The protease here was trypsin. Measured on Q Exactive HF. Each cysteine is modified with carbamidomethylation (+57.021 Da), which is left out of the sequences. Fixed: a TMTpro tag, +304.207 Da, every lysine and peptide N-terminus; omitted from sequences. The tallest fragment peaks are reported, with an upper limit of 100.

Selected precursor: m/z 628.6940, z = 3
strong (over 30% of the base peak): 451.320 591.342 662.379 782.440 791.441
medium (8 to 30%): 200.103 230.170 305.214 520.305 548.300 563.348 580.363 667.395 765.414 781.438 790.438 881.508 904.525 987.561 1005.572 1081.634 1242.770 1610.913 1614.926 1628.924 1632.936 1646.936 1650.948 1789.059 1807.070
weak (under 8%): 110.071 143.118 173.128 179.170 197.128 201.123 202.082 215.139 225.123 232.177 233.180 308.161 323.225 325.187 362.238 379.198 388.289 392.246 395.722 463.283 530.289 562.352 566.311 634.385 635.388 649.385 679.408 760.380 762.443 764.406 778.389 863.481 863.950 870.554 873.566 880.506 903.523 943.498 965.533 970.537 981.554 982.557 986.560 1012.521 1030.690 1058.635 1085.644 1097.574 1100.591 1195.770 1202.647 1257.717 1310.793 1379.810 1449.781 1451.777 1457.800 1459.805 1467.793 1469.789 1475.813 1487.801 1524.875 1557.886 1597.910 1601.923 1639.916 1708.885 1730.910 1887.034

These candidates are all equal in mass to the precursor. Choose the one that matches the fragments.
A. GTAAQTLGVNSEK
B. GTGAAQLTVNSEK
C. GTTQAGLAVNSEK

GTGAAQLTVNSEK, option B. Matched b and y ions per candidate: 7 for A, 13 for B and 7 for C.

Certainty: 99%
Fragment matches:
internal TV-CO	173.128
internal LT-H2O	197.128
internal AQ	200.103
internal TV	201.123
internal NS	202.082
internal LT	215.139
tag ion	305.214
b1	362.238
y1	451.320
b2	463.283
b3	520.305
y2-H2O	562.352
a4	563.348
y2	580.363
b4	591.342
a5	634.385
y3-H2O	649.385
b5	662.379
y3	667.395
a6	762.443
y4-NH3	764.406
y4	781.438
b6	790.438
y5-NH3	863.481
y5	880.506
b7	903.523
y6	981.554
b8-H2O	986.560